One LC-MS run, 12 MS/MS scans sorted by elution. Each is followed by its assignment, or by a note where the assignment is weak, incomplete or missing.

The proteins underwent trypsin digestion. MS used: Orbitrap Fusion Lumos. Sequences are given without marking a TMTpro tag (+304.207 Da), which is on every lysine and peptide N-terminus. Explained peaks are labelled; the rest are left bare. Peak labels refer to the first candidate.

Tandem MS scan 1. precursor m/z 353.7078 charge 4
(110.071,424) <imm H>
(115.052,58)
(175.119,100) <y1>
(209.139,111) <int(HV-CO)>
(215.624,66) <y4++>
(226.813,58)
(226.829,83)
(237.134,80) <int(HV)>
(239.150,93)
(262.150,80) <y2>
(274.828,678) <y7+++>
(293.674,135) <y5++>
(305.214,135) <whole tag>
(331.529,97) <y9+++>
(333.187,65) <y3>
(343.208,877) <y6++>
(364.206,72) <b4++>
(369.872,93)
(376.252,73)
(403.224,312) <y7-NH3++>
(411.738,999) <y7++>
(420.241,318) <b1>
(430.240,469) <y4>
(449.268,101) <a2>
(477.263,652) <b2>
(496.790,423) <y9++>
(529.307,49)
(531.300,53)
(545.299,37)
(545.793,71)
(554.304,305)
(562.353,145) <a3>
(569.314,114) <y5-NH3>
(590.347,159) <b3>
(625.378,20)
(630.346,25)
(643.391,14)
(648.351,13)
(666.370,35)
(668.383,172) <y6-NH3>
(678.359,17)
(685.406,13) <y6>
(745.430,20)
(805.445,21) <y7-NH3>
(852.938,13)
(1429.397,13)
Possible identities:
1. N[Deamidated]GLHVRPASR	confident

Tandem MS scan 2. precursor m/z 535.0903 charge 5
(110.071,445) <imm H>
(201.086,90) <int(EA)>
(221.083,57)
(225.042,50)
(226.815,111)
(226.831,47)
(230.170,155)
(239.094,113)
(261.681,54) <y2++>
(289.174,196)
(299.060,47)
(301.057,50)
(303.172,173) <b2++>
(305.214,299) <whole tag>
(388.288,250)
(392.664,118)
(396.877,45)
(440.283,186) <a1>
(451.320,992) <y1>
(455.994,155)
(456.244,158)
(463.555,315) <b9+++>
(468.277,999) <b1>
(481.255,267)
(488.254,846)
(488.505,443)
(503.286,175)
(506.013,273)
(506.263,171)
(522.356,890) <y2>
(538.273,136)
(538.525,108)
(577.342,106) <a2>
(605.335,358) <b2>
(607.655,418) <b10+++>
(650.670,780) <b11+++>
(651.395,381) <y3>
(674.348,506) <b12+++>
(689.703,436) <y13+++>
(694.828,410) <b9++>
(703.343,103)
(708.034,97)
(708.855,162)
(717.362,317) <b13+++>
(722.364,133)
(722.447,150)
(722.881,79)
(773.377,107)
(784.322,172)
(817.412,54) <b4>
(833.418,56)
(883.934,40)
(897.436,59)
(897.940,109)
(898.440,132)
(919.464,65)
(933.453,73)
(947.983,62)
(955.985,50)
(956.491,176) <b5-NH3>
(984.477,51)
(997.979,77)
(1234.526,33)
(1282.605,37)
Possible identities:
1. YHPDRN[Deamidated]QGDKEAEAK	possible
2. YHPDRNQ[Deamidated]GDKEAEAK	unlikely

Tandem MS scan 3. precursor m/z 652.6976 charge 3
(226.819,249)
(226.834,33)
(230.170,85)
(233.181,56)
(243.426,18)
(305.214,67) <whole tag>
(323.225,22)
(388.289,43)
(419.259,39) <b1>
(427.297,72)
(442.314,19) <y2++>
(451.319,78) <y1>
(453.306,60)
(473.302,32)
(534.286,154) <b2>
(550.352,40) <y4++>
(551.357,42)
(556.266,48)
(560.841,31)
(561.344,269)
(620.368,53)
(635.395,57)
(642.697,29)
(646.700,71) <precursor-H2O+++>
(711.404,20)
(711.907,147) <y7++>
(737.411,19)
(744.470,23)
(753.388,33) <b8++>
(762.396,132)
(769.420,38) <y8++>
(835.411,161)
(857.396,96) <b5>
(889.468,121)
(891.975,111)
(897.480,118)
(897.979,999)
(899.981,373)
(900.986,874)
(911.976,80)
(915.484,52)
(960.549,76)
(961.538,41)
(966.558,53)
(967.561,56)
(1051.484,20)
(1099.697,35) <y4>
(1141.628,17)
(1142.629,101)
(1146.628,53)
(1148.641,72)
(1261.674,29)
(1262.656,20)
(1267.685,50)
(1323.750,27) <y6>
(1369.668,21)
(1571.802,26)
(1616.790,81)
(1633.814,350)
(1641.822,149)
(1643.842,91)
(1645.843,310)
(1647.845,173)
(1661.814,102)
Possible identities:
1. NDVSDSEKK, carrying a sodium ion in place of a proton (+21.982 Da) at an undetermined site	possible

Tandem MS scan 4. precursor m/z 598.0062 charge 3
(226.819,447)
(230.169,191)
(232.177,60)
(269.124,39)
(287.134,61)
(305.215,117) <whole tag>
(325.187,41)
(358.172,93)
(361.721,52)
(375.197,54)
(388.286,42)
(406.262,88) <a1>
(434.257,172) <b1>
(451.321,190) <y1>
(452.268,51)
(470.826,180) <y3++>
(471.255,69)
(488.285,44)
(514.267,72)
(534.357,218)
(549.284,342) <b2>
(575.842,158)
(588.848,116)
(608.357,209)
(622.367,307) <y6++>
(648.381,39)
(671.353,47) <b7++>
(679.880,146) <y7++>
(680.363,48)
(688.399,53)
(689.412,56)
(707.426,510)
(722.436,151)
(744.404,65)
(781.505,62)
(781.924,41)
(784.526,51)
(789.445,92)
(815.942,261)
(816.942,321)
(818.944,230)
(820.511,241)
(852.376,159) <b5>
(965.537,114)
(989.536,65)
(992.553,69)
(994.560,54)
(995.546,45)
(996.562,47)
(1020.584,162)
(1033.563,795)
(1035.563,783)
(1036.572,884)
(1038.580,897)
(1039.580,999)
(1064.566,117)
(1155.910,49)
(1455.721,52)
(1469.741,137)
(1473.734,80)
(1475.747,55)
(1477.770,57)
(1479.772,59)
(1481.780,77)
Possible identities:
1. EN[Deamidated]GMDGKK	unlikely

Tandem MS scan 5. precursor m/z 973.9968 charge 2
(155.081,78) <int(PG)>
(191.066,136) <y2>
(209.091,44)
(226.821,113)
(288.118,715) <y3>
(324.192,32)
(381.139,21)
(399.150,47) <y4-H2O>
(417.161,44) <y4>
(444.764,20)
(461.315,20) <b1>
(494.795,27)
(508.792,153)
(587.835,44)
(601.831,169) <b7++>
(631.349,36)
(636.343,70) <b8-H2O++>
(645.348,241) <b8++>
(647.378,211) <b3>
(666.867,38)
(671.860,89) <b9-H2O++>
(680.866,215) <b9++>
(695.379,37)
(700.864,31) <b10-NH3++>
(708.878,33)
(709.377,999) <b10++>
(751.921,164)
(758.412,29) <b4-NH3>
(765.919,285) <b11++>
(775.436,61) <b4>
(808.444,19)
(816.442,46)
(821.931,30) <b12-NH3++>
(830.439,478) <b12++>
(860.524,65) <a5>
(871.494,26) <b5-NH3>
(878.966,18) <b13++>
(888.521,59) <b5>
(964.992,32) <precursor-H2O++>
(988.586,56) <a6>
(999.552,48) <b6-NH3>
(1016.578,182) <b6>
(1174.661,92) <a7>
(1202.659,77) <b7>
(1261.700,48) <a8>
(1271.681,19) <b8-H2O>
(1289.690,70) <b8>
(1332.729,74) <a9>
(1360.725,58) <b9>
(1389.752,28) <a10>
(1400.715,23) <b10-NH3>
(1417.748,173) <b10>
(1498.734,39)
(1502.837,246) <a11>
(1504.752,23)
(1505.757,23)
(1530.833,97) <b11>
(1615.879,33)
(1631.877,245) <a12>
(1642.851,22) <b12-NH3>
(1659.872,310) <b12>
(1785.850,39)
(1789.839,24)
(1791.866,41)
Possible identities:
1. RADQIQWSAGIEPGD	confident

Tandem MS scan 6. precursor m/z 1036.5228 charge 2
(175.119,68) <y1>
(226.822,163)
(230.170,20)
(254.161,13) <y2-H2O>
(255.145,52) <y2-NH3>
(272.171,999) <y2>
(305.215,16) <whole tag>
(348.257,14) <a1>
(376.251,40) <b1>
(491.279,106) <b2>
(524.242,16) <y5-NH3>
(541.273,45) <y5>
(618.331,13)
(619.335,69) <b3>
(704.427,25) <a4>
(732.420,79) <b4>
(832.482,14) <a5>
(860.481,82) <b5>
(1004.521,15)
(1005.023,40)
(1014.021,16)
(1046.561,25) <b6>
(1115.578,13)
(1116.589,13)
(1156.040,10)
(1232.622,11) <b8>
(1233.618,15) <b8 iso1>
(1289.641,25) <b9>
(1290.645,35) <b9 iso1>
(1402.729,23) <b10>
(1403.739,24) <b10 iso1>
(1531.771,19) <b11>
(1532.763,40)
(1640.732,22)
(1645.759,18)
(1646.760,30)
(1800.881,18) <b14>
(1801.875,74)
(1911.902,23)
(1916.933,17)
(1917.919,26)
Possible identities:
1. ADQIQWS[Formyl]AGIEPGDPR	likely

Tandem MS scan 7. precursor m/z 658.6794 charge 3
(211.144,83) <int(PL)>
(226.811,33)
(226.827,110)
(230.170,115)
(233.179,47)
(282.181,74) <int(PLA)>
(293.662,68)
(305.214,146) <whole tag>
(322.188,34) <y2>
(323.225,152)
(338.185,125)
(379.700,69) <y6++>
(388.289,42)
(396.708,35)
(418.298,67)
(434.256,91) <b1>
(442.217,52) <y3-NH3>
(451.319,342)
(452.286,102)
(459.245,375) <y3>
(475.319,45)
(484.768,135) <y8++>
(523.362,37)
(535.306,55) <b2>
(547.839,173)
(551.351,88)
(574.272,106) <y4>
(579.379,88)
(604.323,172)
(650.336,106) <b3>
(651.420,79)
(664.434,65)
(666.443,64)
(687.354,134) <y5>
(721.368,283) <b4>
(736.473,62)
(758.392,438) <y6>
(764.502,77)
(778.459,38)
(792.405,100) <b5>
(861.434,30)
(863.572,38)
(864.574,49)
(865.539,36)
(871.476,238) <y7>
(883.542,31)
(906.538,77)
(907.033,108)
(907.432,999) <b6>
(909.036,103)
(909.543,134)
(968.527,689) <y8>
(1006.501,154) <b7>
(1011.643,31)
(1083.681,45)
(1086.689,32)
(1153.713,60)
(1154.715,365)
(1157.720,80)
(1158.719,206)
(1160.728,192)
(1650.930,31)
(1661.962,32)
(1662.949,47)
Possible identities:
1. ETS[Formyl]AADVPLAIDHFR	likely

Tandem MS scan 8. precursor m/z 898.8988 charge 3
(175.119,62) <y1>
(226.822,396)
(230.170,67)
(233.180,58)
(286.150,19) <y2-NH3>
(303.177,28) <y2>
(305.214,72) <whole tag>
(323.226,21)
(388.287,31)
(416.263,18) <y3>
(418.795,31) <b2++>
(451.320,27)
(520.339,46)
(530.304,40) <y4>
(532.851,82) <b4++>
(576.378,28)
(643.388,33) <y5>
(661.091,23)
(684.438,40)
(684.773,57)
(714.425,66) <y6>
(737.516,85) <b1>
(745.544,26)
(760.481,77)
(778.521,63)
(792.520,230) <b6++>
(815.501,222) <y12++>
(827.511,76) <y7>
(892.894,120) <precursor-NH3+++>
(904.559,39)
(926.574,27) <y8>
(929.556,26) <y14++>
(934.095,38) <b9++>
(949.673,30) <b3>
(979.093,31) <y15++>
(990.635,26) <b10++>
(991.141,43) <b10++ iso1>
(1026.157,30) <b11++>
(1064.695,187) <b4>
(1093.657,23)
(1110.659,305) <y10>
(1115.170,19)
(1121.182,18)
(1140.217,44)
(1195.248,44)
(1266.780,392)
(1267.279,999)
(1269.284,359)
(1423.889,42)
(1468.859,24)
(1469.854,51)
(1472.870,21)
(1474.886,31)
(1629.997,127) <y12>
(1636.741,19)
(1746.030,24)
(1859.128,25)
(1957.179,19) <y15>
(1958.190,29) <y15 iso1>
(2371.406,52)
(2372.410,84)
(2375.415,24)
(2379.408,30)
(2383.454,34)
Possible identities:
1. KVLDSKPSVLALNIQR via the M+1 peak	confident

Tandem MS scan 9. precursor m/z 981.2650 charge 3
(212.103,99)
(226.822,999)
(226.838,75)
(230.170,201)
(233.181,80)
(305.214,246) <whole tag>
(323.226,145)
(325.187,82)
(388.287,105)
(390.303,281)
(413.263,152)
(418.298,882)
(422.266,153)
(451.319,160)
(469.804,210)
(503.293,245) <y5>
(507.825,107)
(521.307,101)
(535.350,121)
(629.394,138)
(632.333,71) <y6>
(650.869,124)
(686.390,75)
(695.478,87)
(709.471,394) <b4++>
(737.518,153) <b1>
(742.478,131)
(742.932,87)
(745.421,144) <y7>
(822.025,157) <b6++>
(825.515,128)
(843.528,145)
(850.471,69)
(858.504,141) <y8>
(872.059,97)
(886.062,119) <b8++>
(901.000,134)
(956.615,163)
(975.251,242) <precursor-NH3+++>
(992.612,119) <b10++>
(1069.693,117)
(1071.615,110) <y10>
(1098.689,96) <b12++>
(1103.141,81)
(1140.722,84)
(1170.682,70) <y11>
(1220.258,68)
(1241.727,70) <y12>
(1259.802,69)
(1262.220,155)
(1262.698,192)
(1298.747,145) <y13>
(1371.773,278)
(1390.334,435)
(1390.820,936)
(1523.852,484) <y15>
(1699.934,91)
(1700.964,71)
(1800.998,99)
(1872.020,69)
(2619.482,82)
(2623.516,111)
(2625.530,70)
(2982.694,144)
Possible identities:
1. KTFKPQGAVNVILESALGR via the M+1 peak	confident

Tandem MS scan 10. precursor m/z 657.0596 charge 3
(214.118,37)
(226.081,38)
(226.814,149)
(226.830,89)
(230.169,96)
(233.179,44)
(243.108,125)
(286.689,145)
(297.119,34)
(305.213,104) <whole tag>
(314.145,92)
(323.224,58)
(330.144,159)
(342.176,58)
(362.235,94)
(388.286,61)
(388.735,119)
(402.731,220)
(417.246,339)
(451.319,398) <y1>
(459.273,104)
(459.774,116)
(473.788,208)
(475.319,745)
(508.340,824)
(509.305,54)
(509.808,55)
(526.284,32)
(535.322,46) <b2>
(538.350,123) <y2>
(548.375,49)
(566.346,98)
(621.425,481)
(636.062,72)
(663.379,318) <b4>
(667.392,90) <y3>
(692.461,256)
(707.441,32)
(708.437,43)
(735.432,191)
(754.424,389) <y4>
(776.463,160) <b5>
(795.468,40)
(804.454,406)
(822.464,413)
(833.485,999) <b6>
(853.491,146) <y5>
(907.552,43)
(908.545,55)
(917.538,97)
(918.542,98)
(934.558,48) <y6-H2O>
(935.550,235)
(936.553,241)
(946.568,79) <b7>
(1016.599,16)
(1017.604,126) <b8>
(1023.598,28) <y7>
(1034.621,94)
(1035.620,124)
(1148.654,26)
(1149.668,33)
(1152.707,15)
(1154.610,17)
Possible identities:
1. VMAGLGIAVVST[Formyl]SK	possible
2. VMAGLGIAVVSTS[Formyl]K	unlikely

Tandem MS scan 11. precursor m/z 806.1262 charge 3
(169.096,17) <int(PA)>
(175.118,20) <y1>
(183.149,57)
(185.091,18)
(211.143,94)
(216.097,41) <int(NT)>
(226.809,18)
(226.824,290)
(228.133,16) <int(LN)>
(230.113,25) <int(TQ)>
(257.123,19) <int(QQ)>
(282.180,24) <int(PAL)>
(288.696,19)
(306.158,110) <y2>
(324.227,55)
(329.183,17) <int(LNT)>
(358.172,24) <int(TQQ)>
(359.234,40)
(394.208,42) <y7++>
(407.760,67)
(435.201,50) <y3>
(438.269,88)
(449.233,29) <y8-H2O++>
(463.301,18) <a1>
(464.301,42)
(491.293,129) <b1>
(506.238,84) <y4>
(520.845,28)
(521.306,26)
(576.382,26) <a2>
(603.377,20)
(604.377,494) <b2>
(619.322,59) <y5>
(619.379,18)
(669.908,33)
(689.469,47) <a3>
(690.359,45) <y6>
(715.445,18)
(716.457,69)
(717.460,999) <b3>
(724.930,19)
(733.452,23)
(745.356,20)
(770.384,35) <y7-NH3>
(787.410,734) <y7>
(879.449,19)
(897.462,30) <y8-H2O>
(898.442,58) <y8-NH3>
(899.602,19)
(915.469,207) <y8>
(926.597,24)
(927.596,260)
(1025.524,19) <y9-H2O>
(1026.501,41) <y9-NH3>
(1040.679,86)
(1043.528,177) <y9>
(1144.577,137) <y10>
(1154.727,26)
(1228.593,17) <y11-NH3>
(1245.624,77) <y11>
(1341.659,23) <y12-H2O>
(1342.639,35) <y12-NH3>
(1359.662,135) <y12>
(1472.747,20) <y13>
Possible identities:
1. WLIP[Oxidation]LLNTTQQPALAEMR via the M+1 peak	likely

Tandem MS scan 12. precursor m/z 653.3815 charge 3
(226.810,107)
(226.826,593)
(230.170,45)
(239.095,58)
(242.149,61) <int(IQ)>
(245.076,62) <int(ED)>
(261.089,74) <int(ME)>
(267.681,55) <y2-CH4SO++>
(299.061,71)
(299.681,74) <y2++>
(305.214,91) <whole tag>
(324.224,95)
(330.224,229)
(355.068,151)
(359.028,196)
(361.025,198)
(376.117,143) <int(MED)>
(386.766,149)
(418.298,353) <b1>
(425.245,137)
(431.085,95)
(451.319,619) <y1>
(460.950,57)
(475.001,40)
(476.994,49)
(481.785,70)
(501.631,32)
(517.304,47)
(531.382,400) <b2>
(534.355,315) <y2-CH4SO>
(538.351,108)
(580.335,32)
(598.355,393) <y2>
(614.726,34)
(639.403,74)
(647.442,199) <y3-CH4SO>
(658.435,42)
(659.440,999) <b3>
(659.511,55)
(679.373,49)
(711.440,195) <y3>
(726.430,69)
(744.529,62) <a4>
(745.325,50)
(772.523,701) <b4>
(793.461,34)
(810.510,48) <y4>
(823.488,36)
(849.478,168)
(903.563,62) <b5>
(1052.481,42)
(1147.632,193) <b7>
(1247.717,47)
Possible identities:
1. LIQIMEDVLM[Oxidation]K via the M+1 peak	confident